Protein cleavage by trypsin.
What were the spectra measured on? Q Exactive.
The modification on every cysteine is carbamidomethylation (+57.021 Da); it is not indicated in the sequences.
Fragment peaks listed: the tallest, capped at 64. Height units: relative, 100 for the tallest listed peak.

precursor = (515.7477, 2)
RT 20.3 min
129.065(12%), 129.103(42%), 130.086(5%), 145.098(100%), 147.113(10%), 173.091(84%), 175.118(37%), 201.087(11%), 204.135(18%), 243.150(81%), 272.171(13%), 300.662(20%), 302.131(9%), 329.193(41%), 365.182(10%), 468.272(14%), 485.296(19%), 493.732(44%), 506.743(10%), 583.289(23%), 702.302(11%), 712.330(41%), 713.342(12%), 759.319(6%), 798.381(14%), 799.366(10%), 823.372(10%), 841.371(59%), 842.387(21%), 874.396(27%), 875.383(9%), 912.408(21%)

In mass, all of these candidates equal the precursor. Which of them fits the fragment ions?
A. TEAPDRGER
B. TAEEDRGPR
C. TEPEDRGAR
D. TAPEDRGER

Select B (TAEEDRGPR). How many b and y ions match? 3 for A, 11 for B, 1 for C and 2 for D.

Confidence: very high, 99%
Peak assignments: 175.118 (y1); 272.171 (y2); 329.193 (y3); 485.296 (y4); 243.150 (y4 2+); 300.662 (y5 2+); 365.182 (y6 2+); 173.091 (b2); 302.131 (b3); 702.302 (b6); 759.319 (b7); 468.272 (y4-NH3); 583.289 (y5-NH3); 712.330 (y6-NH3); 841.371 (y7-NH3); 912.408 (y8-NH3); 145.098 (a2); 506.743 (p-H2O 2+); 201.087 (internal AE)